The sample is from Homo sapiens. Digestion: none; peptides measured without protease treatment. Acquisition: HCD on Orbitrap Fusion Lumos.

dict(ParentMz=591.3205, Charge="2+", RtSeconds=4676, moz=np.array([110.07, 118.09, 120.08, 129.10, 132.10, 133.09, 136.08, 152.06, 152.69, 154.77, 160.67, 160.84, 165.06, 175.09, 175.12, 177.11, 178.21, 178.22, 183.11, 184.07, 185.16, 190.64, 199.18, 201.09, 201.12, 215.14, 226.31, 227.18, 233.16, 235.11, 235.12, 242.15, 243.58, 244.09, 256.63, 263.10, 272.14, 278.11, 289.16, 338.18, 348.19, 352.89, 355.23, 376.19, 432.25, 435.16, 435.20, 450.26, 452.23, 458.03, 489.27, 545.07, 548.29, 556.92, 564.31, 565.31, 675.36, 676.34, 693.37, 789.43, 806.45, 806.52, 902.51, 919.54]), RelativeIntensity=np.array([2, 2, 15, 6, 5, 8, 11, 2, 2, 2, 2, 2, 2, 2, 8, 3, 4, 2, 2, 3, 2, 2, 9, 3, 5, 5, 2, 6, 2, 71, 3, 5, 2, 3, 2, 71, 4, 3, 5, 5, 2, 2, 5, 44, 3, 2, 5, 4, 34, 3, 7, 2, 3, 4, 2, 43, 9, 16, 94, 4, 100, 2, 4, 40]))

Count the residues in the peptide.
Length: 9 residues.

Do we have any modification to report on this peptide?
Nope.

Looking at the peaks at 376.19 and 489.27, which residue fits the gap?
It works out to 113.08, which fits leucine or isoleucine (L/I) (residue mass 113.08).

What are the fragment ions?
{"y1 +R": 175.12, "y2 +N": 289.16, "y3 +Y": 452.23, "y4 +I": 565.31, "y5 +Q": 693.37, "y6 +L": 806.45, "y7 +L": 919.54, "b2 +DF": 263.10, "b3 +L": 376.19, "b4 +L": 489.27, "y2-17": 272.14, "y3-17": 435.20, "y4-17": 548.29, "y5-17": 676.34, "y6-17": 789.43, "y7-17": 902.51, "a2": 235.11, "a3": 348.19, "int. LL-28": 199.18, "int. LL": 227.18, "int. LQ": 242.15, "int. YN": 278.11, "int. LLQ": 355.23, "imm(F)": 120.08, "imm(Y)": 136.08}

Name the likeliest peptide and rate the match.
DFLLQIYNR
Assignment confidence: 99%

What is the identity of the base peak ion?
Identity of m/z 806.45: y6 - the last 6 residues (LQIYNR), charge 1+.

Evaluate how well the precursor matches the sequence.
Calculation gives m/z 591.3193, hence an error of +2.0 ppm.